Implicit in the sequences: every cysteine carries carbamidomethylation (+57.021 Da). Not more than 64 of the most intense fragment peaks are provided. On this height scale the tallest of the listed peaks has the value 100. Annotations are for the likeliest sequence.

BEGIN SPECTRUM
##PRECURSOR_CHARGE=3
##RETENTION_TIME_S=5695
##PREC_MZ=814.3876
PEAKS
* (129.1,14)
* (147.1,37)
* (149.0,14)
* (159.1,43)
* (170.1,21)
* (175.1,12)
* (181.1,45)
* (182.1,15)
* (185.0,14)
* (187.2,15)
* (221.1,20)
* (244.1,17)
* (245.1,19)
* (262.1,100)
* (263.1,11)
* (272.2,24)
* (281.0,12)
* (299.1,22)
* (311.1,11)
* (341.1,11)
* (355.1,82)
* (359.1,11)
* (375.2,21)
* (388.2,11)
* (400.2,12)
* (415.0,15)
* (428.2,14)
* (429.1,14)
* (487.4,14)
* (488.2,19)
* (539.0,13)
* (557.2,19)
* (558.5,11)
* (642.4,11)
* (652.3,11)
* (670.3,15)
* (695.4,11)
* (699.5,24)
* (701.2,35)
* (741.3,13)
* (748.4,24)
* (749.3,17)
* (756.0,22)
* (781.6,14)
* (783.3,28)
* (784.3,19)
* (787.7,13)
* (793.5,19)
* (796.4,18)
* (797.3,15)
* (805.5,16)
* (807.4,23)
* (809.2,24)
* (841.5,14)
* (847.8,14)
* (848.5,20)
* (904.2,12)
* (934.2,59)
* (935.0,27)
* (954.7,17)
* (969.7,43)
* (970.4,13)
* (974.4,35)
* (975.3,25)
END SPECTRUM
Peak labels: 175.1 y_1, 748.4 y_6, 974.4 y_8, 699.5 y_11(2+), 756.0 y_12(2+), 934.2 y_16(2+), 969.7 y_17(2+), 557.2 b_5-18, 244.1 y_2-18 or b_2-18, 245.1 b_2-17 or y_2-17, 262.1 y_2 or b_2, 375.2 b_3 or y_3-18, 847.8 y_14(2+) or b_15(2+), 975.3 y_8 isotope
Best hit: NM[Oxidation]IEAGDALIYMEPEKQVMSR
Confidence: good
Elemental formula: C103H169N27O35S3
Monoisotopic mass: 2440.1437 Da
Precursor error: -1.1 ppm
Matched intensity: 31%
Bonds covered: 7 of 20
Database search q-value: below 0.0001
Taxon: Mus musculus
Measured neutral mass: 2440.141 Da

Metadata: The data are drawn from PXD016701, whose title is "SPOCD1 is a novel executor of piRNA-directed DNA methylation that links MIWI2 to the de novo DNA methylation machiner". Taxon: Mus musculus. Conditions of this sample: material: foetal testis; time: embryonic day 16.5; genotype: wild type; treatment: benzonase; extract: anti-HA immunoprecipitation. The digest was prepared with trypsin. Spectra from Orbitrap Fusion Lumos, fragmentation method HCD. MS2 resolution: low (0.5 m/z tolerance).